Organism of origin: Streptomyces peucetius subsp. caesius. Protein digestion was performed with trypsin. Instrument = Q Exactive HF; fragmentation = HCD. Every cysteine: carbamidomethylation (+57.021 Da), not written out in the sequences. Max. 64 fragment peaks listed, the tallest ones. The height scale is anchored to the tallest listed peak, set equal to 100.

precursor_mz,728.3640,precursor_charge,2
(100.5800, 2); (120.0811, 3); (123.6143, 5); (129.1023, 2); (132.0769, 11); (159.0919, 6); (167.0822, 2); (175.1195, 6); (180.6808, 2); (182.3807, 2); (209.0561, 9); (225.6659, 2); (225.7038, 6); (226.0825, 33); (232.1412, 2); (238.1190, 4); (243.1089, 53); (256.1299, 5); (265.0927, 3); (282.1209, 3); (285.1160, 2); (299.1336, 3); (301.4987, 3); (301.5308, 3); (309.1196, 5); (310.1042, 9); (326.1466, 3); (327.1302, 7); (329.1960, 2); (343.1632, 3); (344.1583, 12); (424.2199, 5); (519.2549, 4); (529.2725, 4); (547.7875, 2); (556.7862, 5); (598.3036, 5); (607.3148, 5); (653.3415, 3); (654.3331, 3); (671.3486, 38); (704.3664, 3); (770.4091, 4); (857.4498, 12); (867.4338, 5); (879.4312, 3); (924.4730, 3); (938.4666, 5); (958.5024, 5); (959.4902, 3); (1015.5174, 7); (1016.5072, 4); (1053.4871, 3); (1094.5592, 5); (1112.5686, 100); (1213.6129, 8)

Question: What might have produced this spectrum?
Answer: {"NQTPGTSVPSASGPR": "very strong"}

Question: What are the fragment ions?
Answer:
* 175.1195 = y1
* 329.1960 = y3
* 671.3486 = y7
* 770.4091 = y8
* 857.4498 = y9
* 958.5024 = y10
* 1015.5174 = y11
* 1112.5686 = y12
* 556.7862 = y12(2+)
* 1213.6129 = y13
* 607.3148 = y13(2+)
* 243.1089 = b2
* 344.1583 = b3
* 653.3415 = y7-H2O
* 654.3331 = y7-NH3
* 1094.5592 = y12-H2O
* 547.7875 = y12-H2O(2+)
* 598.3036 = y13-H2O(2+)
* 226.0825 = b2-NH3
* 326.1466 = b3-H2O
* 327.1302 = b3-NH3
* 238.1190 = int(TPG-H2O)
* 256.1299 = int(TPG)
* 343.1632 = int(PGTS)

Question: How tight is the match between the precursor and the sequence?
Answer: The calculated value is m/z 728.3630, and the resulting error is +1.4 ppm.

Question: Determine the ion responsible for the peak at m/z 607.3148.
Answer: Ion: y13(2+). m/z: 607.3148. Corresponds to the last 13 residues (TPGTSVPSASGPR), charge 2+.

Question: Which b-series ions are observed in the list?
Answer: b2 and b3.

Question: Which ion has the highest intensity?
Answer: The signal at m/z 1112.5686 is annotated y12: the last 12 residues (PGTSVPSASGPR), charge 1+.